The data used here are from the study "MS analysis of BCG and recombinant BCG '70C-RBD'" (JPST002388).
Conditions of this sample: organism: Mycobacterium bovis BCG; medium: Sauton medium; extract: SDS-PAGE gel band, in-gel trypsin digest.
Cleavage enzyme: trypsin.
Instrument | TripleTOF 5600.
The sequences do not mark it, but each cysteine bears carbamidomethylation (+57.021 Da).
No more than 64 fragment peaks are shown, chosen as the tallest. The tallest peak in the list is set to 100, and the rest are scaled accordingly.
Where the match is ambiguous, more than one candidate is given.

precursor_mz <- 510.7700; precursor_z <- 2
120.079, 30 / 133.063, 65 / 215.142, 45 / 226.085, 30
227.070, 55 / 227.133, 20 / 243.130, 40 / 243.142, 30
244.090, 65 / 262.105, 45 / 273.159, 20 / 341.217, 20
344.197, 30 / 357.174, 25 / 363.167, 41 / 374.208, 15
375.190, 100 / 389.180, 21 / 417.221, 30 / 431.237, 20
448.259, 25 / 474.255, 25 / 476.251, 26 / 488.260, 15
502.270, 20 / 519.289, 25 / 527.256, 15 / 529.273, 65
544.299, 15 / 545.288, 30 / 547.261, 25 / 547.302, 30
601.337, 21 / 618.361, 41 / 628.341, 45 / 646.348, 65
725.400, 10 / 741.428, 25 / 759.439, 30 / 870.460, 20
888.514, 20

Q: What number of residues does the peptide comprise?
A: 10 amino acid residues.

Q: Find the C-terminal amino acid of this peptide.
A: Asparagine, symbol N.

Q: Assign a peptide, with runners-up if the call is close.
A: TGFGLAVLEN, probability 0.99

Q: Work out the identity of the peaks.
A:
133.063	y1
262.105	y2
375.190	y3
474.255	y4
545.288	y5
363.167	b4
476.251	b5
547.302	b6
646.348	b7
759.439	b8
244.090	y2-H2O
357.174	y3-H2O
529.273	b6-H2O
628.341	b7-H2O
741.428	b8-H2O
870.460	b9-H2O
448.259	a5
519.289	a6
618.361	a7
502.270	precursor-NH3^2
215.142	int. LE-CO
243.130	int. LE
341.217	int. GLAV
120.079	immonium F